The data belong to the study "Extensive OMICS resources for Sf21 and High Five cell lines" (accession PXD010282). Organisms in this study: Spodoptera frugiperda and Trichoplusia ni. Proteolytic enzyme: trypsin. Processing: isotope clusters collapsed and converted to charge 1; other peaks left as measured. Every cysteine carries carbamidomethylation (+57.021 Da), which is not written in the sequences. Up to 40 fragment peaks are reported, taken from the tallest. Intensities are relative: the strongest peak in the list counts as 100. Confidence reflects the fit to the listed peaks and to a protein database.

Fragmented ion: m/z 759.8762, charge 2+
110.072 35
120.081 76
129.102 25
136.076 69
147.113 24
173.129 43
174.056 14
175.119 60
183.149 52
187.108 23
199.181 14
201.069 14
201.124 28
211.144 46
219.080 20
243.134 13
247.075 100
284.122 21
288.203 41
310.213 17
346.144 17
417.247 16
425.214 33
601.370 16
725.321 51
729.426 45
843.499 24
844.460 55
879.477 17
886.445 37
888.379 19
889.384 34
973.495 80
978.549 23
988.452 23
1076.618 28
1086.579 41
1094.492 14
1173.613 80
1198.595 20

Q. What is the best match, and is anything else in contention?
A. MDVSLEDQALELR
Chance of being right: 99%

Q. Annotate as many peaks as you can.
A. 173.129 internal SL-CO | 175.119 y1 | 187.108 internal VS | 201.124 internal SL | 219.080 a2 | 243.134 internal LE | 247.075 b2 | 288.203 y2 | 346.144 b3 | 417.247 y3 | 601.370 y5 | 729.426 y6 | 844.460 y7 | 973.495 y8 | 1086.579 y9 | 1173.613 y10